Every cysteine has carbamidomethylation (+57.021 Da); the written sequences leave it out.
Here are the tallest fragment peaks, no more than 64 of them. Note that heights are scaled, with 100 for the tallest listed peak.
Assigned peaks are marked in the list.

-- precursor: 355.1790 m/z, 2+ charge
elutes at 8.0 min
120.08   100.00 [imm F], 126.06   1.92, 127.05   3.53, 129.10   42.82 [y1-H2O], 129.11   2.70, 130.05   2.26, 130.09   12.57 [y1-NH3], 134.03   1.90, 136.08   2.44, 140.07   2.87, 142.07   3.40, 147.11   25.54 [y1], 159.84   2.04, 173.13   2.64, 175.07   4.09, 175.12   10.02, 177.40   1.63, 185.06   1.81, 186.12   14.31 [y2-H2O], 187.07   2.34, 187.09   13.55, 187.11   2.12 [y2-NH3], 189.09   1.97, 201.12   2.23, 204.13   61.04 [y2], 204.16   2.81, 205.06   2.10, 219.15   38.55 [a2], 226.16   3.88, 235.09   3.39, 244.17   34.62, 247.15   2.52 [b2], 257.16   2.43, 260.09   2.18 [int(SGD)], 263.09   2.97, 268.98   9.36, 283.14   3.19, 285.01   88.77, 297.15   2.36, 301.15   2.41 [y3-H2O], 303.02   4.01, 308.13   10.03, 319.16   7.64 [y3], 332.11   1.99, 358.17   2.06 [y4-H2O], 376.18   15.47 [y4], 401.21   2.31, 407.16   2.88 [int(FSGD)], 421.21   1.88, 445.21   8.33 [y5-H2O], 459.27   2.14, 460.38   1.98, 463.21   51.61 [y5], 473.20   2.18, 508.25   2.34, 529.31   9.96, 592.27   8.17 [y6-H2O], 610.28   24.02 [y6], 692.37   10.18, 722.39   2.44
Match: VFSGDGK 0.99
Theoretical neutral mass: 708.3443 Da
Precursor error: -1.1 ppm
Cleavages seen: 6 of 6
Species: Homo sapiens
Neutral mass: 708.343 Da

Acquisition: Sample from Homo sapiens. The protease used was trypsin. Fragmentation was carried out by HCD, with Q Exactive HF as the instrument.